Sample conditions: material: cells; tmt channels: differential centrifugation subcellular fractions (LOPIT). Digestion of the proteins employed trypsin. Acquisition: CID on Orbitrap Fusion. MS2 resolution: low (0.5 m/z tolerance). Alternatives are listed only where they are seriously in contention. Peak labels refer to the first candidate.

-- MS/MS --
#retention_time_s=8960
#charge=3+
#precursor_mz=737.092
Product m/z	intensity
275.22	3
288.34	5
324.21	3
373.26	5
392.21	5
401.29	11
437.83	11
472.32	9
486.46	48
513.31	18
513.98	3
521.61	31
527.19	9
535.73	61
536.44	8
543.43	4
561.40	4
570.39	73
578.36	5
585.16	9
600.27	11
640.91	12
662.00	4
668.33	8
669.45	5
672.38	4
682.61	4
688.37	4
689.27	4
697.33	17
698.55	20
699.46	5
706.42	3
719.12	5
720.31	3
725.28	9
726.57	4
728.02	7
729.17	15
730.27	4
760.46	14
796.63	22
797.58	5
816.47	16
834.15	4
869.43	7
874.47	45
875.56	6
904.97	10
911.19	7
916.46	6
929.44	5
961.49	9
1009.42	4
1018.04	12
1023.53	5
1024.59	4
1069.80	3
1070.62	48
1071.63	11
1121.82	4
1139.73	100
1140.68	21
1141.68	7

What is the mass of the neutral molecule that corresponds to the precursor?
Multiplying (m/z − 1.00728) by 3 gives a neutral mass of 2208.254 Da.

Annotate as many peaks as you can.
288.34: y2, 401.29: y3, 437.83: b6^2, 472.32: y4, 486.46: b7^2, 521.61: y10^2, 535.73: b8^2, 543.43: y5, 570.39: y11^2, 600.27: b4, 640.91: b10^2, 668.33: y13^2, 672.38: y6, 688.37: b11-18^2, 697.33: b11^2, 725.28: y14^2, 760.46: b5, 796.63: y15-18^2, 816.47: y8, 834.15: b14^2, 874.47: b6, 875.56: b6 isotope, 904.97: b16^2, 961.49: b17^2, 1018.04: b18^2, 1070.62: b8, 1071.63: b8 isotope, 1139.73: y11, 1140.68: y11 isotope

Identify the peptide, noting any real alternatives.
- [TMT6plex]-ASVIC[Carbamidomethyl]NPVPLLSGEAALLR, 0.99

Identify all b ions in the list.
b4, b5, b6, b7, b8, b10, b11, b14, b16, b17 and b18.